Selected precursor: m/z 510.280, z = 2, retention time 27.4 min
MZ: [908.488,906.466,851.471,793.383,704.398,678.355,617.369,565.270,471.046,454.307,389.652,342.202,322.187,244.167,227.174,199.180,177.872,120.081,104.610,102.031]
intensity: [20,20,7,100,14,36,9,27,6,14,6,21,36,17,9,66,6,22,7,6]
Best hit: IIDLGADFR
Confidence in the match: high
Could also be: none found
Mods: none
Molecular formula: C46H74N12O14
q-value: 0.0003
From protein: N-acetyl-gamma-glutamyl-phosphate reductase (argC, A0A4P9C4X8)
Protein positions: 95-103
Observed mass: 1018.545 Da
Labelled peaks: 322.187 is y2; 565.270 is y5; 678.355 is y6; 793.383 is y7; 906.466 is y8; 227.174 is b2; 342.202 is b3; 199.180 is a2; 120.081 is Imm-F

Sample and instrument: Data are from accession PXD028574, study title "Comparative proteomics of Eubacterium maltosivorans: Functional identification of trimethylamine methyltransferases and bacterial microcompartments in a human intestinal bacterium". The analysed material came from Eubacterium maltosivorans. Conditions of this sample: material: cells; medium: basal medium with 2.5 g/L peptone and 2.5 g/L yeast extract; treatment: carnitine; dose: 20 mM; time: late exponential phase. The proteins were cleaved with trypsin. Fragmentation was carried out by HCD, with Orbitrap Exploris 480 as the instrument.